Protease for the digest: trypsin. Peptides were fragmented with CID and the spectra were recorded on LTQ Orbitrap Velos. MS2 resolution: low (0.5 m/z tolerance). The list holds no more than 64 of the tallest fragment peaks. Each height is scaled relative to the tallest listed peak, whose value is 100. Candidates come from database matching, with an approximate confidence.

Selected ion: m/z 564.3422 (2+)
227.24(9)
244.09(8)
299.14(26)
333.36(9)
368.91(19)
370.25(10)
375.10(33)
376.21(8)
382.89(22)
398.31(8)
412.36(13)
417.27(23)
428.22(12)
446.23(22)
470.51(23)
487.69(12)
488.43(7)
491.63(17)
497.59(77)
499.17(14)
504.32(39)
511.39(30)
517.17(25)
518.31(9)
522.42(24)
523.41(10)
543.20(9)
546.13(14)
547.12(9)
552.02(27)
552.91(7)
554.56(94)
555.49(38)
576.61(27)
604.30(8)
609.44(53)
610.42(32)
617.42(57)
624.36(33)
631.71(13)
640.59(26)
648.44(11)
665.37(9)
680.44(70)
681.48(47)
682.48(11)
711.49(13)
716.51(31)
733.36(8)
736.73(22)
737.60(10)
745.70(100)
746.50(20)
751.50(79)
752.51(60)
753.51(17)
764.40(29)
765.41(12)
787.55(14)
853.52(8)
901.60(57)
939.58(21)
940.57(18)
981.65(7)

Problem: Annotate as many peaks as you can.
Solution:
417.27: y4
504.32: y5
617.42: y6
716.51: y7
787.55: y8
901.60: y9
227.24: b2
412.36: b4
511.39: b5
624.36: b6
711.49: b7
853.52: b9
981.65: b10

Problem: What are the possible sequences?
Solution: IINAVLSAAQK (near certain, 99%)

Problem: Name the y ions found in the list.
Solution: y4, y5, y6, y7, y8 and y9.